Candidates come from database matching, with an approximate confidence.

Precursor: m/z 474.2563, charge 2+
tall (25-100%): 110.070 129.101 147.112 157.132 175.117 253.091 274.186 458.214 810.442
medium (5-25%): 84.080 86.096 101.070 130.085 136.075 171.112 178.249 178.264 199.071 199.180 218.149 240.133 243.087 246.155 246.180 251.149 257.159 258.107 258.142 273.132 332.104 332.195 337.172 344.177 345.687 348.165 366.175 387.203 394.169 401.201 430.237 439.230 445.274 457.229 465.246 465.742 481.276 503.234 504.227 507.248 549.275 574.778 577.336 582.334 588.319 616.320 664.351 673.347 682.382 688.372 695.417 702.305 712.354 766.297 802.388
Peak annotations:
147.112	y1
332.195	y3
445.274	y4
582.334	y5
695.417	y6
810.442	y7
253.091	b2
366.175	b3
503.234	b4
616.320	b5
673.347	b6
337.172	b6^2+
401.201	b7^2+
129.101	y1-18
130.085	y1-17
257.159	y2-18
258.142	y2-17
348.165	b3-18
588.319	a5
465.246	precursor-18^2+
465.742	precursor-17^2+
171.112	int(LG)
251.149	int(LH)
84.080	Imm-K-17
86.096	Imm-L/I
101.070	Imm-Q
110.070	Imm-H
Candidate: HDLHLGQK
Chance of being right: 0.99
Elemental formula: C41H66N14O12
Monoisotopic mass: 946.4985 Da
Precursor error: -0.4 ppm
Observed mass: 946.498 Da
Order not fixed by the main ion series: none

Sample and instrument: The sample: organism: Saccharomyces cerevisiae. Proteins were digested with trypsin. How were the ions fragmented? By HCD.